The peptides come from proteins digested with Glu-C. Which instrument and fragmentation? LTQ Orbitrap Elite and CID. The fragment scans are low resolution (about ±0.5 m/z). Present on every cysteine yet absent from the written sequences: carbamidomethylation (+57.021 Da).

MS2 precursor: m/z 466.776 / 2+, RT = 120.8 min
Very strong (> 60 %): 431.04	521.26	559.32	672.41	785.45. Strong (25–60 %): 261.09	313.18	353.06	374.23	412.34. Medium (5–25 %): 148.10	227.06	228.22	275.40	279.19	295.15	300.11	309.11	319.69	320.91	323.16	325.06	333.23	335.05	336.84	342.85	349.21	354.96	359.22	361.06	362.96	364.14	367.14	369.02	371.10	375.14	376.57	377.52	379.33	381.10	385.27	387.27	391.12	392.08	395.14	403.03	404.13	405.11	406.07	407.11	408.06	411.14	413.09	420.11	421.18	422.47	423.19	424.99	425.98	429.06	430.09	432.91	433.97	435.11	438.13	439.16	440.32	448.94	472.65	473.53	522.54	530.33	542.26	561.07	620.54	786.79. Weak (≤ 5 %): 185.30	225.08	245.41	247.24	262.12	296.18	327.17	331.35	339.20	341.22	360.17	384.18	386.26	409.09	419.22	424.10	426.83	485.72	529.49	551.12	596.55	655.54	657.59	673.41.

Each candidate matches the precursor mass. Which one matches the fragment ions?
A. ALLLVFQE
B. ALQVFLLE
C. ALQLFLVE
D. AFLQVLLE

Answer: B

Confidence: near certain
Marked peaks:
ion	m/z
y1	148.10
y2	261.09
b3-H2O	295.15
b3	313.18
y3	374.23
b4-NH3	395.14
b4	412.34
y4	521.26
b5-NH3	542.26
b5	559.32
b6	672.41
b6 M+1	673.41
b7	785.45